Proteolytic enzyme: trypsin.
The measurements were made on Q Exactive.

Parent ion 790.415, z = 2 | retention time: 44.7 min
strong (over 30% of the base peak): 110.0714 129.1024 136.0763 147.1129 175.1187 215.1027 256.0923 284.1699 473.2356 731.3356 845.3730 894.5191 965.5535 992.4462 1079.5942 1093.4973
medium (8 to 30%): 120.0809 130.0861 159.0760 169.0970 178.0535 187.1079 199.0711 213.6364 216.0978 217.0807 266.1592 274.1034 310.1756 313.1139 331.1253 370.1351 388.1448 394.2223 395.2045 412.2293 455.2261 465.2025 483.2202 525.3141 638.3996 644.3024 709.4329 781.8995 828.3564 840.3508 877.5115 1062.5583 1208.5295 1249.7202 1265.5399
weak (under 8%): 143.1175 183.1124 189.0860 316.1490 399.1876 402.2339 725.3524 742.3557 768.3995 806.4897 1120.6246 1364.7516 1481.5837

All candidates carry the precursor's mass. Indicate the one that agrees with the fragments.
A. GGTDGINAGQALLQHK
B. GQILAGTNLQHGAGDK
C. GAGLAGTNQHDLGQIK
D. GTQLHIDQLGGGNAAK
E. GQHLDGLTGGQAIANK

Result: A, GGTDGINAGQALLQHK.

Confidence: very high
Peak identities: immonium H (110.0714), y1-H2O (129.1024), y1-NH3 (130.0861), y1 (147.1129), int GT (159.0760), int TD-CO (189.0860), int TD-H2O (199.0711), b3 (216.0978), int TD (217.0807), int GTD-H2O (256.0923), y2-H2O (266.1592), int GTD (274.1034), y2 (284.1699), b4-H2O (313.1139), b4 (331.1253), b5-H2O (370.1351), b5 (388.1448), y3-H2O (394.2223), y3-NH3 (395.2045), y3 (412.2293), b6-H2O (483.2202), y4 (525.3141), y5 (638.3996), y6 (709.4329), parent-NH3++ (781.8995), y8 (894.5191), y9 (965.5535), y10-NH3 (1062.5583), y10 (1079.5942)
Further peaks fit a co-eluting peptide: VDTGDTFNSGNYYK, charge 2, m/z 790.85; its peaks: b2 (215.1027), y2 (310.1756), b3 (316.1490), y5 (644.3024), y6 (731.3356), y7 (845.3730), y8 (992.4462), y9 (1093.4973), y10 (1208.5295), y11 (1265.5399)